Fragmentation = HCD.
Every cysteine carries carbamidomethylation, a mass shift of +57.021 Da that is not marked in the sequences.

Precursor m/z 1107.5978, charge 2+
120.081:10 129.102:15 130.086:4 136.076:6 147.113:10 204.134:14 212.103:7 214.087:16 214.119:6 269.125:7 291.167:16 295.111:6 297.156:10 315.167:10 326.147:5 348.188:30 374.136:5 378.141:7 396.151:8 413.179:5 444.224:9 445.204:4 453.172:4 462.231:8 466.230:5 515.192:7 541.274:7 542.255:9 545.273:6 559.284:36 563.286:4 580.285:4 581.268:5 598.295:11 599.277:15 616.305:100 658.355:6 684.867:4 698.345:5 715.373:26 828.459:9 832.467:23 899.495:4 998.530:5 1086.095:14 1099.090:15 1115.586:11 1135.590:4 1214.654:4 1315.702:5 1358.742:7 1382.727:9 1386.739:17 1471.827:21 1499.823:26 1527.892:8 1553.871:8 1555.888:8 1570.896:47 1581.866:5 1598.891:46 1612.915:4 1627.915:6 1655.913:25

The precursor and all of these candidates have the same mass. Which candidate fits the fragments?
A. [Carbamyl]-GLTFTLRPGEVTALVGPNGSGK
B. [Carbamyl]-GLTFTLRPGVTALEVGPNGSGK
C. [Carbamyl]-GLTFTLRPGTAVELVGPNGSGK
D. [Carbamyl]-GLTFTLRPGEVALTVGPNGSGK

A

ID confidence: secure, 99%
Peaks accounted for:
120.081: immonium F
129.102: y1-H2O
130.086: y1-NH3
147.113: y1
204.134: y2
212.103: internal PN
214.119: b2
269.125: internal GPN
291.167: y3
297.156: b3-H2O
315.167: b3
326.147: internal GPNG
348.188: y4
413.179: internal PNGSG
444.224: b4-H2O
445.204: y5-NH3
462.231: b4
541.274: y6-H2O
542.255: y6-NH3
545.273: b5-H2O
559.284: y6
563.286: b5
598.295: y7-H2O
599.277: y7-NH3
616.305: y7
658.355: b12++
684.867: b13-H2O++
698.345: y8-NH3
715.373: y8
828.459: y9
832.467: b7
899.495: y10
1099.090: prec-NH3++
1115.586: b10
1214.654: b11
1315.702: b12
1358.742: a13
1382.727: y15
1386.739: b13
1471.827: a14
1499.823: b14
1570.896: a15
1581.866: b15-NH3
1598.891: b15
1627.915: a16
1655.913: b16